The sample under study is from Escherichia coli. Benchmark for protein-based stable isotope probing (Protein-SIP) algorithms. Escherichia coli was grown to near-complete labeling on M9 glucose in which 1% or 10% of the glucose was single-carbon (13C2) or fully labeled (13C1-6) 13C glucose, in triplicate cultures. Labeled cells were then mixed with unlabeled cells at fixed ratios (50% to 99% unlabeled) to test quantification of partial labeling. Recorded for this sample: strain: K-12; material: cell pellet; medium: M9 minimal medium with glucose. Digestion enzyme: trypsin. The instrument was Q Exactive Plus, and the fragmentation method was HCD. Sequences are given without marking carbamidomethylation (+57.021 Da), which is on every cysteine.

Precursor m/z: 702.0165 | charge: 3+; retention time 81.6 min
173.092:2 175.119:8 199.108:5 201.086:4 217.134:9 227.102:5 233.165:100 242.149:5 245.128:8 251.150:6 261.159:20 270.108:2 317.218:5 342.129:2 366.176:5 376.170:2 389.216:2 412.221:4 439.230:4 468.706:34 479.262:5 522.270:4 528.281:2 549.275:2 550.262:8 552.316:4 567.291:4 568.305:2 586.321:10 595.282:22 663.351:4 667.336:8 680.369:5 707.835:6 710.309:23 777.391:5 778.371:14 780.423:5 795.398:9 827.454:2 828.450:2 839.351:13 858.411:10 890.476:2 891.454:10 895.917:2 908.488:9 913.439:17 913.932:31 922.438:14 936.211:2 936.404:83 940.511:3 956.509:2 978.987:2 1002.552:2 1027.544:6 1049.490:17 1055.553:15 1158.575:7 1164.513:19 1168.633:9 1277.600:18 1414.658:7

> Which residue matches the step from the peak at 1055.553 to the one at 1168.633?
Spacing 113.080 -> leucine or isoleucine (L/I), residue mass 113.084.

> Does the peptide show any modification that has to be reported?
None to report.

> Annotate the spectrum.
233.17 a2; 936.40 y7; 468.71 y7^2; 913.93 y15-NH3^2; 710.31 y5; 595.28 y4; 261.16 b2; 1164.51 y9; 1277.60 y10; 1049.49 y8; 913.44 y15-H2O^2; 1055.55 b9; 922.44 y15^2; 839.35 y6; 858.41 y14^2; 1168.63 b10; 175.12 y1; 1414.66 y11; 707.84 y11^2; 251.15 internal LH; 242.15 internal IQ; 227.10 internal PE; 366.18 internal HLD; 479.26 internal LHLD; 199.11 internal PE-CO; 439.23 internal STLH; 528.28 b9^2; 342.13 internal PED; 389.22 b3; 978.99 y16^2

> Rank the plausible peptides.
FIQSTLHLDIPEDYQER [very strong, 99%]